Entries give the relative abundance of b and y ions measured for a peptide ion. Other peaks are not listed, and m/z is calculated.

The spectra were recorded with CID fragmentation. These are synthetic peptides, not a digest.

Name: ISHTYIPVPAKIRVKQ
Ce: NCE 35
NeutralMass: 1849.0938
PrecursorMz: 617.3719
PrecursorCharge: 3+
peaks:
  - [322.216, 2, "y5++"]
  - [338.182, 10, "b3"]
  - [386.264, 7, "y6++"]
  - [406.719, 15, "b7++"]
  - [421.782, 5, "y7++"]
  - [439.230, 12, "b4"]
  - [456.253, 2, "b8++"]
  - [470.309, 100, "y8++"]
  - [530.341, 7, "y4"]
  - [540.298, 2, "b10++"]
  - [568.369, 39, "y10++"]
  - [602.293, 20, "b5"]
  - [604.345, 2, "b11++"]
  - [624.911, 12, "y11++"]
  - [643.425, 22, "y5"]
  - [660.887, 2, "b12++"]
  - [706.443, 41, "y12++"]
  - [715.377, 24, "b6"]
  - [738.938, 5, "b13++"]
  - [756.967, 68, "y13++"]
  - [771.520, 12, "y6"]
  - [788.472, 5, "b14++"]
  - [812.430, 10, "b7"]
  - [825.496, 22, "y14++"]
  - [842.557, 12, "y7"]
  - [852.520, 27, "b15++"]
  - [869.012, 2, "y15++"]
  - [911.499, 22, "b8"]
  - [939.610, 54, "y8"]
  - [1135.731, 5, "y10"]

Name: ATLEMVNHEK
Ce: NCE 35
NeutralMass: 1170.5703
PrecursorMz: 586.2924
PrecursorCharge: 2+
peaks:
  - [173.092, 3, "b2"]
  - [276.155, 12, "y2"]
  - [286.176, 4, "b3"]
  - [313.666, 1, "y5++"]
  - [379.187, 6, "y6++"]
  - [413.214, 19, "y3"]
  - [415.219, 20, "b4"]
  - [443.708, 10, "y7++"]
  - [448.718, 3, "b8++"]
  - [500.250, 100, "y8++"]
  - [513.240, 6, "b9++"]
  - [527.257, 52, "y4"]
  - [546.259, 17, "b5"]
  - [550.774, 42, "y9++"]
  - [626.326, 54, "y5"]
  - [645.328, 12, "b6"]
  - [757.366, 90, "y6"]
  - [759.371, 4, "b7"]
  - [886.409, 71, "y7"]
  - [896.429, 24, "b8"]
  - [999.493, 33, "y8"]
  - [1025.472, 26, "b9"]

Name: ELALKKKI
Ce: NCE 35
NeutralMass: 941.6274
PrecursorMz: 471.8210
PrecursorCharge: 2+
peaks:
  - [243.134, 10, "b2"]
  - [260.197, 13, "y2"]
  - [314.171, 7, "b3"]
  - [315.239, 3, "y5++"]
  - [342.226, 3, "b6++"]
  - [350.758, 16, "y6++"]
  - [388.292, 13, "y3"]
  - [406.274, 100, "b7++"]
  - [407.300, 23, "y7++"]
  - [427.255, 12, "b4"]
  - [516.387, 13, "y4"]
  - [555.350, 1, "b5"]
  - [629.471, 12, "y5"]
  - [683.445, 11, "b6"]
  - [700.508, 21, "y6"]
  - [811.540, 6, "b7"]
  - [813.592, 4, "y7"]

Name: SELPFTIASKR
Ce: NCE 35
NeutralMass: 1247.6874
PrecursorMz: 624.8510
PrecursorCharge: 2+
peaks:
  - [217.082, 13, "b2"]
  - [330.166, 5, "b3"]
  - [390.246, 4, "y3"]
  - [411.745, 2, "y7++"]
  - [427.219, 1, "b4"]
  - [460.272, 100, "y8++"]
  - [461.283, 13, "y4"]
  - [516.814, 65, "y9++"]
  - [574.367, 9, "y5"]
  - [581.335, 2, "y10++"]
  - [675.415, 15, "y6"]
  - [822.483, 8, "y7"]
  - [859.456, 1, "b8"]
  - [919.536, 59, "y8"]
  - [1032.620, 3, "y9"]

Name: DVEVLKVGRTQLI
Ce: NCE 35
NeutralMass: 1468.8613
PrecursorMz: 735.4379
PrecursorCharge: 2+
peaks:
  - [215.103, 3, "b2"]
  - [245.186, 3, "y2"]
  - [342.700, 3, "b6++"]
  - [344.145, 25, "b3"]
  - [443.214, 31, "b4"]
  - [457.793, 8, "y8++"]
  - [474.292, 3, "y4"]
  - [498.795, 6, "b9++"]
  - [514.335, 8, "y9++"]
  - [549.319, 8, "b10++"]
  - [556.298, 22, "b5"]
  - [563.869, 14, "y10++"]
  - [613.349, 28, "b11++"]
  - [628.390, 17, "y11++"]
  - [630.393, 11, "y5"]
  - [669.891, 44, "b12++"]
  - [677.924, 56, "y12++"]
  - [684.393, 17, "b6"]
  - [687.415, 100, "y6"]
  - [783.461, 33, "b7"]
  - [786.483, 61, "y7"]
  - [840.483, 8, "b8"]
  - [914.578, 39, "y8"]
  - [996.584, 11, "b9"]
  - [1027.662, 25, "y9"]
  - [1097.631, 6, "b10"]
  - [1126.731, 6, "y10"]
  - [1225.690, 3, "b11"]

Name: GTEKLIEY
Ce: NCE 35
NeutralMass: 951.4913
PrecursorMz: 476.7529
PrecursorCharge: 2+
peaks:
  - [159.076, 3, "b2"]
  - [182.081, 45, "y1"]
  - [311.124, 19, "y2"]
  - [386.216, 8, "b7++"]
  - [397.718, 1, "y6++"]
  - [416.214, 2, "b4"]
  - [424.208, 6, "y3"]
  - [448.242, 4, "y7++"]
  - [529.298, 7, "b5"]
  - [537.292, 2, "y4"]
  - [642.382, 53, "b6"]
  - [665.387, 5, "y5"]
  - [771.425, 100, "b7"]
  - [794.429, 12, "y6"]

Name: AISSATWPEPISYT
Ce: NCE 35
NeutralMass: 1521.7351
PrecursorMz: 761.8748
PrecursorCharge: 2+
peaks:
  - [283.129, 4, "y2"]
  - [359.193, 1, "b4"]
  - [370.161, 7, "y3"]
  - [430.230, 4, "b5"]
  - [483.245, 1, "y4"]
  - [531.277, 22, "b6"]
  - [580.298, 28, "y5"]
  - [709.340, 25, "y6"]
  - [717.357, 69, "b7"]
  - [806.393, 100, "y7"]
  - [814.409, 2, "b8"]
  - [943.452, 21, "b9"]
  - [992.472, 47, "y8"]
  - [1040.505, 2, "b10"]
  - [1093.520, 10, "y9"]
  - [1153.589, 28, "b11"]
  - [1164.557, 2, "y10"]
  - [1240.621, 8, "b12"]
  - [1251.589, 1, "y11"]
  - [1403.684, 2, "b13"]